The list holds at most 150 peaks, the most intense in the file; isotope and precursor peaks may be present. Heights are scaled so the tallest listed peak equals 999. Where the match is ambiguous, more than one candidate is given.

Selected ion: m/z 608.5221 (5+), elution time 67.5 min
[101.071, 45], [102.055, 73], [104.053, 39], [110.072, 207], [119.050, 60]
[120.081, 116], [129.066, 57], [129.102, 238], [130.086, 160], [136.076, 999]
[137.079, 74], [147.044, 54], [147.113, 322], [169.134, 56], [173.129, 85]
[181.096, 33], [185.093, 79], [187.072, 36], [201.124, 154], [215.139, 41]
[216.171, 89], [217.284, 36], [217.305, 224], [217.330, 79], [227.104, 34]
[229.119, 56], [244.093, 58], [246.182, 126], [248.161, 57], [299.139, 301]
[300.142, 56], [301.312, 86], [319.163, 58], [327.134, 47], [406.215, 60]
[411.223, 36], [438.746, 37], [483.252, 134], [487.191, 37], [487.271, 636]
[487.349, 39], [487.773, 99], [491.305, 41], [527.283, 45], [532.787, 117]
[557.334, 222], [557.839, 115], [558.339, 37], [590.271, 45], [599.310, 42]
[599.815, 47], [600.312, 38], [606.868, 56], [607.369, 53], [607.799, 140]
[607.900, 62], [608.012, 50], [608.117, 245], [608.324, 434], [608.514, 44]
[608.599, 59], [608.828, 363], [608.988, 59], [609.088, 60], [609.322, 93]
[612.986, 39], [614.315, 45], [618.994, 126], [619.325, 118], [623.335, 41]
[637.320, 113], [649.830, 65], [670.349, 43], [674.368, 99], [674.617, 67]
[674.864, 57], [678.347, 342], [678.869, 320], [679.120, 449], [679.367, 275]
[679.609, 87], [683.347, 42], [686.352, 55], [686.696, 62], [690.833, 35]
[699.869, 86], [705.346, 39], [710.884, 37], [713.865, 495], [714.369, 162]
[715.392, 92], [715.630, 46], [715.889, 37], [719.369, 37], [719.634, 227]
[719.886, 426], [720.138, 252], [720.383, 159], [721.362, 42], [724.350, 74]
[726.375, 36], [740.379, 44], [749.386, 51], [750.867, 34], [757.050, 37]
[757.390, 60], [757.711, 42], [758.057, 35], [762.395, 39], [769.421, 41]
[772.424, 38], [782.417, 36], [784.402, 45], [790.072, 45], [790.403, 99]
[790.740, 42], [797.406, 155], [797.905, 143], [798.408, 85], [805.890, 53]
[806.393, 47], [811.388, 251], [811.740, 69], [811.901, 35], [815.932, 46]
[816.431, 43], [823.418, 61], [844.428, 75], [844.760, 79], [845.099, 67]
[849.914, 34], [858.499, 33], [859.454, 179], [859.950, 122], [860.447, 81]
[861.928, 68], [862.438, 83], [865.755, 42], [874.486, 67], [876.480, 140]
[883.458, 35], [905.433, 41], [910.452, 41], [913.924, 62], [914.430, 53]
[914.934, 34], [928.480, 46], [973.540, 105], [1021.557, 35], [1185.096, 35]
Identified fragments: 147.113 is y1; 246.182 is y2; 173.129 is y3++; 557.334 is y10++; 606.868 is y11++; 772.424 is y14++; 815.932 is y15++; 859.454 is y16++; 618.994 is y17+++; 686.352 is y19+++; 719.369 is y20+++; 327.134 is b2; 782.417 is b6; 883.458 is b7; 805.890 is b14++; 913.924 is b16++; 865.755 is b23+++; 129.102 is y1-H2O; 130.086 is y1-NH3; 678.347 is b5-NH3; 483.252 is b8-NH3++; 905.433 is b16-NH3++; 299.139 is a2; 670.349 is int(PSRVTE); 102.055 is Imm-E; 110.072 is Imm-H; 136.076 is Imm-Y; 137.079 is Imm-Y isotope; 300.142 is a2 isotope; 557.839 is y10++ isotope; 558.339 is y10++ 2nd isotope; 607.369 is y11++ isotope; 619.325 is y17+++ isotope; 806.393 is b14++ isotope; 816.431 is y15++ isotope; 859.950 is y16++ isotope; 860.447 is y16++ 2nd isotope; 914.430 is b16++ isotope; 914.934 is b16++ 2nd isotope
Top hit: YYLRVSTVTTHSSDSEVPSRVTEVVVK
Estimated confidence: 99%
Modified residues: none
Elemental formula: C133H216N36O45
Calculated mass: 3037.5720 Da
Precursor mass error: +0.7 ppm
Backbone bonds with an ion: 15 of 26
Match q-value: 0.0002
Protein match: Clusterin (Clu, Q06890)
Taxon: Mus musculus
Residues the ladder does not order: L3-S6, S15-E16, P18-E23

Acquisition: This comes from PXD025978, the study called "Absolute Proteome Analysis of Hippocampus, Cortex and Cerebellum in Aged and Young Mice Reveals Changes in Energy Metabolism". Sample source (organism): Mus musculus. Protease: trypsin. Recorded with HCD fragmentation (instrument: Q Exactive HF).